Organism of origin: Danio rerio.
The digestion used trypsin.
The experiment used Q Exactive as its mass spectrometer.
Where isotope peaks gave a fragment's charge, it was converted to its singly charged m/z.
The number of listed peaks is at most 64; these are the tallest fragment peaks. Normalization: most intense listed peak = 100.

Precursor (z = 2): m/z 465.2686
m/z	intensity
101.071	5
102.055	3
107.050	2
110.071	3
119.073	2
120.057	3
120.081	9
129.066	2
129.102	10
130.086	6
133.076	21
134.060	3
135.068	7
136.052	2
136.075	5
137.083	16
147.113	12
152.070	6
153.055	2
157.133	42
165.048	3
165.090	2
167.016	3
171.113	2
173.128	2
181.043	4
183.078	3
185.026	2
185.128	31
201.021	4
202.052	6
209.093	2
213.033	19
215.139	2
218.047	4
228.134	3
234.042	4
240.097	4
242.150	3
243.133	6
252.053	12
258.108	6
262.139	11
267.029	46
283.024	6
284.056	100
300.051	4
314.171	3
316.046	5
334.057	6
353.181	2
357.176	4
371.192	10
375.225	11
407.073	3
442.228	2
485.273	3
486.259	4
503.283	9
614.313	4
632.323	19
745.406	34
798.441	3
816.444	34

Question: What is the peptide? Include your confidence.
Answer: IAIEQLDK, 0.99

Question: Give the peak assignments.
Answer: a2 = 157.133 | y7 = 816.444 | y6 = 745.406 | b2 = 185.128 | y5 = 632.323 | y1 = 147.113 | y2 = 262.139 | y3 = 375.225 | internal-IEQ = 371.192 | y1-H2O = 129.102 | y4 = 503.283 | y1-NH3 = 130.086 | imm(Q) = 101.071 | internal-QLD = 357.176 | y5-H2O = 614.313 | y4-NH3 = 486.259 | y7-H2O = 798.441 | imm(E) = 102.055 | internal-AIE = 314.171 | y4-H2O = 485.273 | internal-IEQ-H2O = 353.181 | internal-AIEQ = 442.228